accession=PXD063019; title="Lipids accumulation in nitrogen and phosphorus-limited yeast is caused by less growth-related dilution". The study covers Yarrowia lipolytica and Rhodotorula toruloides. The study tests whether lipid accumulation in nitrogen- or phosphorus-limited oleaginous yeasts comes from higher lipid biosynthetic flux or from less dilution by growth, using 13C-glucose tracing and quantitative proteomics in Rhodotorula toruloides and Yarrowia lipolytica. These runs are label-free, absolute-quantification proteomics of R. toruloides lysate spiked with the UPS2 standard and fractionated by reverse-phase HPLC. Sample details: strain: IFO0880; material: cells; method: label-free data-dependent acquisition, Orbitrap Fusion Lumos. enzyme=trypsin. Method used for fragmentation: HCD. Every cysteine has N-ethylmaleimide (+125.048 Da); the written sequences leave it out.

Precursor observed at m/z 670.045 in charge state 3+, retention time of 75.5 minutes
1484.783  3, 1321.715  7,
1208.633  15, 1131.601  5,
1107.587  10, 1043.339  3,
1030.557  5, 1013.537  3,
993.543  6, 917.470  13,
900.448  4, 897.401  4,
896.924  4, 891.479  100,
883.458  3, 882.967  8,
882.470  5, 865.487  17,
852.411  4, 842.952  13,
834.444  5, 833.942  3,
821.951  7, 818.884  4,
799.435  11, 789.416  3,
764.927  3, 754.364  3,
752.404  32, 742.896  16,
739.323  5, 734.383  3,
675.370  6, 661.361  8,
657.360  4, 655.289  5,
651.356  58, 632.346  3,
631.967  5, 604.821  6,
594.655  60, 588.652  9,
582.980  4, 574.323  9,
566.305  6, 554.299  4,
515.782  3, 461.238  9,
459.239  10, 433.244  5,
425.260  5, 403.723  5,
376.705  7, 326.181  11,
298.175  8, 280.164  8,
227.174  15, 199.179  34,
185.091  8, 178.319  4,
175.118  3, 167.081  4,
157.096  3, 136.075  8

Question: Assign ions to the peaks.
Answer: 136.075: immonium Y | 157.096: int. PS-CO | 167.081: int. PS-H2O | 175.118: y1 | 185.091: int. PS | 199.179: a2 | 227.174: b2 | 280.164: int. LPS-H2O | 298.175: int. LPS | 326.181: y5++ | 376.705: y6++ | 425.260: y3 | 433.244: y7++ | 461.238: int. PSLY | 554.299: y4 | 574.323: int. PSLYL | 594.655: y15+++ | 604.821: y10++ | 632.346: y16+++ | 651.356: y5 | 661.361: y11++ | 675.370: int. PSLYLT | 734.383: y6-H2O | 742.896: y12++ | 752.404: y6 | 799.435: y13++ | 833.942: y14-H2O++ | 834.444: y14-NH3++ | 842.952: y14++ | 865.487: y7 | 882.470: y15-H2O++ | 882.967: y15-NH3++ | 891.479: y15++ | 993.543: y8 | 1107.587: y9 | 1208.633: y10 | 1321.715: y11 | 1484.783: y12

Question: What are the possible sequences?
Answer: ILPSLYLTNQLTPEHIR (99%)